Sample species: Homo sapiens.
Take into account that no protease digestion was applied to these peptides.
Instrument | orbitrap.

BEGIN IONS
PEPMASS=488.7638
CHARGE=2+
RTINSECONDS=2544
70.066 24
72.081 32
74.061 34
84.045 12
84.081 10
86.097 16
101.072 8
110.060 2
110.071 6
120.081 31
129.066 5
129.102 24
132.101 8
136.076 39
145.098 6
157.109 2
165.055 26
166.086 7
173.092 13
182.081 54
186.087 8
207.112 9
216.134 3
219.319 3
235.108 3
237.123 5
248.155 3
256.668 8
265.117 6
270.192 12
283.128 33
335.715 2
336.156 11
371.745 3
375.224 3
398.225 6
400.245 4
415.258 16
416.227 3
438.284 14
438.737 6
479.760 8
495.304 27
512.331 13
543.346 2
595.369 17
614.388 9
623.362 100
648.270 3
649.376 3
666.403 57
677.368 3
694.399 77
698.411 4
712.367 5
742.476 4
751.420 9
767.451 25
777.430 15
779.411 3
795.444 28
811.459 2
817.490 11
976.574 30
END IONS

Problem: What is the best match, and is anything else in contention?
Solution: RLPAGQATY
Confidence in the match: 0.99

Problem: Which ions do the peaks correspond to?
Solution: 182.081 (y1) | 283.128 (y2) | 270.192 (b2) | 438.284 (b4) | 495.304 (b5) | 248.155 (b5^2) | 623.362 (b6) | 694.399 (b7) | 795.444 (b8) | 398.225 (b8^2) | 265.117 (y2-H2O) | 336.156 (y3-H2O) | 677.368 (b7-NH3) | 777.430 (b8-H2O) | 595.369 (a6) | 666.403 (a7) | 767.451 (a8) | 479.760 (precursor-H2O^2) | 129.066 (internal AG) | 145.098 (internal AT-CO) | 173.092 (internal AT) | 186.087 (internal GQ) | 70.066 (imm P) | 74.061 (imm T) | 84.045 (imm Q-NH3) | 86.097 (imm L/I) | 101.072 (imm Q) | 136.076 (imm Y)